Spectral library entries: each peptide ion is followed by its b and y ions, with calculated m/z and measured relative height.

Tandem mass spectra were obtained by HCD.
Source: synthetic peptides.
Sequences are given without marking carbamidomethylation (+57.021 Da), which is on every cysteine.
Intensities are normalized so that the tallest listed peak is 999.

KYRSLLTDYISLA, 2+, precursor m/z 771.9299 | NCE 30
mz:203.1390 int:280 [y2]
mz:290.1711 int:140 [y3]
mz:381.2371 int:10 [b6++]
mz:403.2551 int:20 [y4]
mz:431.7609 int:30 [b7++]
mz:448.2667 int:30 [b3]
mz:489.2744 int:390 [b8++]
mz:566.3184 int:30 [y5]
mz:570.8060 int:999 [b9++]
mz:627.3481 int:619 [b10++]
mz:648.3828 int:110 [b5]
mz:670.8641 int:809 [b11++]
mz:727.4061 int:300 [b12++]
mz:761.4669 int:160 [b6]
mz:862.5145 int:70 [b7]
mz:977.5414 int:350 [b8]
mz:1140.6047 int:390 [b9]
mz:1253.6888 int:310 [b10]
mz:1340.7208 int:130 [b11]
mz:1414.7577 int:10 [y12]

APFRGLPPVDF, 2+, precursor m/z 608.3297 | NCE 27
mz:166.0863 int:190 [y1]
mz:169.0972 int:20 [b2]
mz:281.1132 int:430 [y2]
mz:321.6897 int:10 [b6++]
mz:370.2161 int:370 [b7++]
mz:418.7425 int:519 [b8++]
mz:468.2767 int:170 [b9++]
mz:472.2667 int:30 [b4]
mz:477.2344 int:90 [y4]
mz:525.7902 int:280 [b10++]
mz:529.2881 int:20 [b5]
mz:572.8111 int:30 [y10++]
mz:574.2871 int:729 [y5]
mz:642.3722 int:999 [b6]
mz:739.4250 int:120 [b7]
mz:935.5461 int:579 [b9]
mz:1047.5621 int:30 [y9]
mz:1050.5731 int:230 [b10]

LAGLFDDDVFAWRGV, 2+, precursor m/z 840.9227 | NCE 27
mz:118.0863 int:20 [y1]
mz:185.1284 int:230 [b2]
mz:242.1499 int:839 [b3]
mz:331.2088 int:300 [y3]
mz:355.2340 int:250 [b4]
mz:502.3024 int:80 [b5]
mz:517.2881 int:370 [y4]
mz:588.3253 int:470 [y5]
mz:617.3293 int:50 [b6]
mz:663.8093 int:60 [y11++]
mz:720.3513 int:20 [y12++]
mz:732.3563 int:50 [b7]
mz:735.3937 int:709 [y6]
mz:748.8621 int:70 [y13++]
mz:784.3806 int:70 [y14++]
mz:834.4621 int:260 [y7]
mz:847.3832 int:60 [b8]
mz:946.4517 int:50 [b9]
mz:949.4890 int:260 [y8]
mz:1064.5160 int:330 [y9]
mz:1093.5200 int:30 [b10]
mz:1179.5430 int:849 [y10]
mz:1326.6113 int:999 [y11]
mz:1439.6954 int:60 [y12]
mz:1496.7168 int:210 [y13]

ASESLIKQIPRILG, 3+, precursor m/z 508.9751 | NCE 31
mz:159.0764 int:190 [b2]
mz:189.1234 int:80 [y2]
mz:278.1843 int:80 [y5++]
mz:429.2400 int:30 [b8++]
mz:462.8031 int:160 [y8++]
mz:488.2351 int:60 [b5]
mz:519.3452 int:70 [y9++]
mz:555.3613 int:999 [y5]
mz:575.8871 int:40 [y10++]
mz:601.3192 int:40 [b6]
mz:612.3589 int:60 [b11++]
mz:619.4032 int:300 [y11++]
mz:668.4454 int:150 [y6]
mz:668.9010 int:50 [b12++]
mz:683.9245 int:460 [y12++]
mz:727.4405 int:529 [y13++]
mz:796.5040 int:230 [y7]
mz:857.4727 int:220 [b8]
mz:924.5989 int:160 [y8]

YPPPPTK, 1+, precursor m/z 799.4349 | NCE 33
mz:147.1128 int:30 [y1]
mz:248.1605 int:30 [y2]
mz:261.1234 int:190 [b2]
mz:345.2133 int:180 [y3]
mz:358.1761 int:130 [b3]
mz:442.2660 int:759 [y4]
mz:455.2289 int:50 [b4]
mz:539.3188 int:999 [y5]
mz:636.3715 int:470 [y6]

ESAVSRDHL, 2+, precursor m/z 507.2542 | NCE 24
mz:217.0819 int:133 [b2]
mz:269.1608 int:133 [y2]
mz:288.1190 int:200 [b3]
mz:363.6983 int:67 [y6++]
mz:399.2169 int:333 [y7++]
mz:441.7068 int:999 [b8++]
mz:442.7329 int:400 [y8++]
mz:627.3209 int:733 [y5]
mz:726.3893 int:400 [y6]
mz:745.3475 int:133 [b7]
mz:797.4265 int:400 [y7]
mz:882.4064 int:133 [b8]

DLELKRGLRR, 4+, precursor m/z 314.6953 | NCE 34
mz:175.1190 int:641 [y1]
mz:219.8138 int:60 [y5+++]
mz:222.6557 int:15 [y3++]
mz:229.1183 int:45 [b2]
mz:251.1664 int:209 [y4++]
mz:262.5121 int:75 [y6+++]
mz:300.2068 int:701 [y7+++]
mz:329.2170 int:45 [y5++]
mz:331.2201 int:60 [y2]
mz:343.2209 int:999 [y8+++]
mz:380.9156 int:179 [y9+++]
mz:393.2645 int:134 [y6++]
mz:449.8065 int:119 [y7++]
mz:501.3256 int:15 [y4]
mz:514.3278 int:89 [y8++]

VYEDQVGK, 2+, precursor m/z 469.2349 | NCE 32
mz:147.1128 int:50 [y1]
mz:204.1343 int:350 [y2]
mz:263.1390 int:130 [b2]
mz:303.2027 int:280 [y3]
mz:431.2613 int:130 [y4]
mz:546.2882 int:300 [y5]
mz:635.2672 int:70 [b5]
mz:675.3308 int:999 [y6]
mz:838.3941 int:769 [y7]

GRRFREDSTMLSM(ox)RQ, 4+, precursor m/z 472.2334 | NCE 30
mz:147.0764 int:180 [y1]
mz:259.1533 int:10 [b4++]
mz:269.1261 int:60 [y4++]
mz:303.1775 int:100 [y2]
mz:306.4949 int:999 [b7+++]
mz:325.6682 int:60 [y5++]
mz:335.5055 int:100 [b8+++]
mz:337.2039 int:90 [b5++]
mz:369.1881 int:500 [b9+++]
mz:391.1884 int:40 [y6++]
mz:401.7252 int:40 [b6++]
mz:412.8683 int:360 [b10+++]
mz:450.2129 int:160 [y3]
mz:450.5630 int:160 [b11+++]
mz:459.2386 int:190 [b7++]
mz:479.5736 int:70 [b12+++]
mz:502.7547 int:30 [b8++]
mz:537.2449 int:889 [y4]
mz:553.2785 int:230 [b9++]
mz:580.6191 int:30 [b14+++]
mz:618.7988 int:759 [b10++]
mz:650.3290 int:290 [y5]
mz:675.3408 int:90 [b11++]
mz:781.3695 int:50 [y6]
mz:969.4492 int:50 [y8]

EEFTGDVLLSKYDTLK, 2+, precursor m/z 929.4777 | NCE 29
mz:147.1128 int:230 [y1]
mz:259.0925 int:569 [b2]
mz:260.1969 int:140 [y2]
mz:361.2445 int:260 [y3]
mz:406.1609 int:200 [b3]
mz:476.2715 int:130 [y4]
mz:507.2086 int:100 [b4]
mz:540.8186 int:40 [y9++]
mz:564.2300 int:30 [b5]
mz:590.3528 int:100 [y10++]
mz:639.3348 int:320 [y5]
mz:647.8663 int:60 [y11++]
mz:676.3770 int:190 [y12++]
mz:679.2570 int:170 [b6]
mz:726.9009 int:430 [y13++]
mz:767.4298 int:260 [y6]
mz:778.3254 int:180 [b7]
mz:800.4351 int:729 [y14++]
mz:854.4618 int:939 [y7]
mz:864.9564 int:120 [y15++]
mz:891.4094 int:160 [b8]
mz:967.5459 int:879 [y8]
mz:1004.4935 int:80 [b9]
mz:1080.6299 int:999 [y9]
mz:1091.5255 int:40 [b10]
mz:1179.6984 int:430 [y10]
mz:1294.7253 int:280 [y11]
mz:1351.7467 int:779 [y12]
mz:1382.6838 int:30 [b12]
mz:1452.7944 int:440 [y13]
mz:1497.7108 int:120 [b13]
mz:1598.7584 int:40 [b14]
mz:1599.8628 int:170 [y14]
mz:1711.8425 int:40 [b15]

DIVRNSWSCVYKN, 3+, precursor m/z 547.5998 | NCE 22
mz:133.0608 int:549 [y1]
mz:229.1183 int:380 [b2]
mz:261.1557 int:140 [y2]
mz:328.1867 int:30 [b3]
mz:342.1627 int:170 [y5++]
mz:385.6787 int:200 [y6++]
mz:424.2191 int:270 [y3]
mz:436.2247 int:170 [b7++]
mz:478.7184 int:50 [y7++]
mz:479.7407 int:150 [b8++]
mz:523.2875 int:300 [y4]
mz:559.7560 int:60 [b9++]
mz:598.3307 int:50 [b5]
mz:609.2902 int:40 [b10++]
mz:657.3064 int:170 [y10++]
mz:683.3181 int:340 [y5]
mz:685.3628 int:270 [b6]
mz:706.8406 int:999 [y11++]
mz:770.3502 int:589 [y6]
mz:871.4421 int:210 [b7]
mz:958.4741 int:80 [b8]
mz:1118.5048 int:30 [b9]